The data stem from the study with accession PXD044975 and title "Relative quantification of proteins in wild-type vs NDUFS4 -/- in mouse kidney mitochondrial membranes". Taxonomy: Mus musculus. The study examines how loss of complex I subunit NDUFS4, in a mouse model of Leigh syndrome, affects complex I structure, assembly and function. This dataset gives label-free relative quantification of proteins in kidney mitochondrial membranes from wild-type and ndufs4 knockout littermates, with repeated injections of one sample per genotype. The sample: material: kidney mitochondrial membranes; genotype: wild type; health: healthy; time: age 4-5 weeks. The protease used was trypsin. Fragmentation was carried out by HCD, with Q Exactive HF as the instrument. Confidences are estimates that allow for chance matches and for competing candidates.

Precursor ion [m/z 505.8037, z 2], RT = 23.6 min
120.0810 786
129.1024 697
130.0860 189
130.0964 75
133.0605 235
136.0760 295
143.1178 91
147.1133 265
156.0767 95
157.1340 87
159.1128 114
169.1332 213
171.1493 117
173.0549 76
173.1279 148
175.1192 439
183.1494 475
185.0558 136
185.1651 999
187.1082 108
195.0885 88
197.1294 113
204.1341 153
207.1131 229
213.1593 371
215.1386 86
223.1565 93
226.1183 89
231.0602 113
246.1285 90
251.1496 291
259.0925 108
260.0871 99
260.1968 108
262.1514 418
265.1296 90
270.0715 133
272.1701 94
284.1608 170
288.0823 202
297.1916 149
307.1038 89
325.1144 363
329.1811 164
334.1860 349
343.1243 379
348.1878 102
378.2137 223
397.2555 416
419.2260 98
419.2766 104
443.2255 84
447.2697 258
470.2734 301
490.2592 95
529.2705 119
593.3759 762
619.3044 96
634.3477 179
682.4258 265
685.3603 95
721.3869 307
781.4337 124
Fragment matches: {"133.0605": "y1", "329.1811": "y3", "443.2255": "y4", "685.3603": "y6", "213.1593": "b2", "682.4258": "b6", "185.1651": "a2"}
Best hit: LVLNKNPVN (favoured)
Measured neutral mass: 1009.593 Da